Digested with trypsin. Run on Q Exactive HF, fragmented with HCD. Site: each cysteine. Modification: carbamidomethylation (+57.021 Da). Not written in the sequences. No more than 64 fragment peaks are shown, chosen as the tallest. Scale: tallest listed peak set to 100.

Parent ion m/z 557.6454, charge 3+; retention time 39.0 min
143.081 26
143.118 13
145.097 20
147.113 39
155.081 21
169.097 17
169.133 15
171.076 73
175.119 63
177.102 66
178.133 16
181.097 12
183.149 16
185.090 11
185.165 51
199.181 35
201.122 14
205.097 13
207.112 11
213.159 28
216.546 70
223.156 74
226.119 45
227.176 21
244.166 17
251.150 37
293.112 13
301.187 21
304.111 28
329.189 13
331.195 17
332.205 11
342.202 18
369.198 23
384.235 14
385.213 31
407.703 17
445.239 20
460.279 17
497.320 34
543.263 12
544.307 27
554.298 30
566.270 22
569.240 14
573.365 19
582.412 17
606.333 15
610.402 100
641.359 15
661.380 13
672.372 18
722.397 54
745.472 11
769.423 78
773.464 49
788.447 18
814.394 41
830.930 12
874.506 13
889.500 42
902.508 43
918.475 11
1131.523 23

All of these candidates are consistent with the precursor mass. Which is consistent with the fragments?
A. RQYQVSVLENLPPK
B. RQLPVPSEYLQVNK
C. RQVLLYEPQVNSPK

Option: C; peptide: RQVLLYEPQVNSPK. Matched b and y ions per candidate: 2 for A, 2 for B and 13 for C.

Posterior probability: 99%
Peaks accounted for:
147.113,y1
244.166,y2
331.195,y3
384.235,b3
385.213,y7++
445.239,y4
497.320,b4
544.307,y5
610.402,b5
672.372,y6
745.472,a6
769.423,y7
773.464,b6
902.508,b7